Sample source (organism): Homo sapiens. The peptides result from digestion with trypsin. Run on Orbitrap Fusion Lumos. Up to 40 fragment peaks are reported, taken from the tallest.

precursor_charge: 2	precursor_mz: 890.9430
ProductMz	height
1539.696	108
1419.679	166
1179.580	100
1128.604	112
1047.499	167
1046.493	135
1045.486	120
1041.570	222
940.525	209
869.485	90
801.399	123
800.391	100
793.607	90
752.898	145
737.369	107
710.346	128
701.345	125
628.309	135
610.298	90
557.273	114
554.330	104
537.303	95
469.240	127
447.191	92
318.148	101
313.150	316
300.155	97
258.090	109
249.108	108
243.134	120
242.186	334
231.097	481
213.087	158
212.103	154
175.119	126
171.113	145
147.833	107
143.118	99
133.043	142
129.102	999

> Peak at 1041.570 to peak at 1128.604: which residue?
Spacing 87.034 -> serine (S), residue mass 87.032.

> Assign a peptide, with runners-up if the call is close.
LKPNTPFAATSSM(ox)GLET [98%]

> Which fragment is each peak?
{"231.10": "y2-H2O", "242.19": "b2", "313.15": "internal PNT", "1041.57": "b10", "940.53": "b9", "1419.68": "b14", "628.31": "internal PNTPFA", "710.35": "b14++", "701.35": "b14-H2O++", "557.27": "internal PNTPF", "1128.60": "b11", "1539.70": "y15", "249.11": "y2", "554.33": "b5", "318.15": "internal M(ox)GL", "300.16": "internal GLE", "537.30": "b5-NH3", "447.19": "internal M(ox)GLE", "869.49": "b8"}

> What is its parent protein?
Protein-glutamine gamma-glutamyltransferase E (TGM3, Q08188), residues 460 to 476.